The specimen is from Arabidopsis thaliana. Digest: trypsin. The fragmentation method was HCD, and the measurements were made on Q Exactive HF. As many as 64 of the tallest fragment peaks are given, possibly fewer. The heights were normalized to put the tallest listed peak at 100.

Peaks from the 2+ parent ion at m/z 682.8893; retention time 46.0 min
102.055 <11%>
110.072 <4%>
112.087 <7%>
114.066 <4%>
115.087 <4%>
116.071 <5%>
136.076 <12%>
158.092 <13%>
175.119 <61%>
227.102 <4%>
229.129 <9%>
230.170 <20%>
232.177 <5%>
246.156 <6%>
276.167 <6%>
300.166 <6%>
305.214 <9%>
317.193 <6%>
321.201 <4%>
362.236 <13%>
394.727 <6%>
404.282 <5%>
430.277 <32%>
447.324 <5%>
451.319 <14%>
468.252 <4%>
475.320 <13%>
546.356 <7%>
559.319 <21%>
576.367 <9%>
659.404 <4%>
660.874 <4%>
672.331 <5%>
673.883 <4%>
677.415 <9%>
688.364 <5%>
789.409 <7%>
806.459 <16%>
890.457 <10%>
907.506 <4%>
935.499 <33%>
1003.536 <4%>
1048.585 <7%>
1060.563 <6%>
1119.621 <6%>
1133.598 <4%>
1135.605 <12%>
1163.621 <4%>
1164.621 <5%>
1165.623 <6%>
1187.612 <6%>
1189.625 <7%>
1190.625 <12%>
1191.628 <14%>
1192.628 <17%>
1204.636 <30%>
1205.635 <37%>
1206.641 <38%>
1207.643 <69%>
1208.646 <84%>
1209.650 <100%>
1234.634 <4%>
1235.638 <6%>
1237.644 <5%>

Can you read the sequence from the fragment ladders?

The 2+ precursor ion, m/z 682.8893, has neutral mass 1363.764 Da.

y ladder, read from the C-terminal end, beginning with water plus a proton (19.018):
y1 175.119: +156.101 = R
y2 246.156: +71.037 = A
y3 317.193: +71.037 = A
y4 430.277: +113.084 = L/I
y5 559.319: +129.042 = E
y6 688.364: +129.045 = E
y7 789.409: +101.045 = T
y8 890.457: +101.048 = T
y9 1003.536: +113.079 = L/I
Step from the final y ion to the whole peptide (MH+): 361.24 = G with the terminal +304.21

b ladder, read from the N-terminal end, beginning with a proton (1.007):
b1 362.236: +361.229 = G with the terminal +304.21
b2 475.320: +113.084 = L/I
b3 576.367: +101.047 = T
b4 677.415: +101.048 = T
b5 806.459: +129.044 = E
b6 935.499: +129.040 = E
b7 1048.585: +113.086 = L/I
b8 1119.621: +71.036 = A
Delta (MH+ - H2O - last b): 227.14 = tentatively A + R, or L/I + N, or Q + V, order unknown

[+304.2071]-GLTTEELAAR is the matched peptide, and its calculated mass is 1363.763 Da. The mass differences alone cannot distinguish L from I.

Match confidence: almost certain
Assigned peaks: y1 175.12; y2 246.16; y3 317.19; y4 430.28; y5 559.32; y6 688.36; y7 789.41; y8 890.46; y9 1003.54; b1 362.24; b2 475.32; b3 576.37; b4 677.42; b5 806.46; b6 935.50; b7 1048.59; b8 1119.62; y1-NH3 158.09; y2-NH3 229.13; y3-NH3 300.17; b4-H2O 659.40; a2 447.32; a6 907.51; p-H2O++ 673.88; imm. E 102.06; imm. R-NH3 112.09; cleaved tag 305.21